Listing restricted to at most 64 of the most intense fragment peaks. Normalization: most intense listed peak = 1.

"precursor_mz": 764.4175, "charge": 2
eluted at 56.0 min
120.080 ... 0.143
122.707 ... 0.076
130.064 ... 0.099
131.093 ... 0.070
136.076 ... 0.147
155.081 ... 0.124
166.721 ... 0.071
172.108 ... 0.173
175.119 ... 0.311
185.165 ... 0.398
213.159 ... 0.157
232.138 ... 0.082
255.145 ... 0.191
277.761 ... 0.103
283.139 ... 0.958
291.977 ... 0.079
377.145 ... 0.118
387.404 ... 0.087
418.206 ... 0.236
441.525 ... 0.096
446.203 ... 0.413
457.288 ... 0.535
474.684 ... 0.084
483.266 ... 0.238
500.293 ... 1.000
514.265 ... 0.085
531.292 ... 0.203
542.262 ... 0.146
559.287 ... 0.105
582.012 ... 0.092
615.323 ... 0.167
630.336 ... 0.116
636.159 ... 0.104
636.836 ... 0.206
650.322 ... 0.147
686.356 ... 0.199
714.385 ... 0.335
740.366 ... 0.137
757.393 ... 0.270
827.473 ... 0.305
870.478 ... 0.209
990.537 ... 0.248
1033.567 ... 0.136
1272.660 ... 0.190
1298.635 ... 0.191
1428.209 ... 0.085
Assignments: 175.12 y1 +R | 232.14 y2 +G | 500.29 y4 +PK(carb) | 615.32 y5 +D | 686.36 y6 +A | 757.39 y7 +A | 870.48 y8 +L | 213.16 b2 +IV | 483.27 y4-17 | 740.37 y7-17 | 1298.64 y12-17 | 185.17 a2 | 283.14 internal-PGQ | 446.20 internal-PGQY | 559.29 internal-PGQYL | 136.08 imm. Y
Proposed sequence: IVPGQYLAADPK(carb)GR (confidence 0.85)
Formula: C68H110N20O20
Bonds covered: 8 of 13
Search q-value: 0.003
From protein: Splicing factor 3b subunit 3 (PTSG_09575, F2ULE1)
Position in protein: 124-137
Observed mass: 1526.820 Da
Order taken from the database: I1-V2, P3-Y6, P11-K12

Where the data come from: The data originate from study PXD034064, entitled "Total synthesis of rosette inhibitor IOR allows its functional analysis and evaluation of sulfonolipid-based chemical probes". The peptides come from proteins digested with trypsin.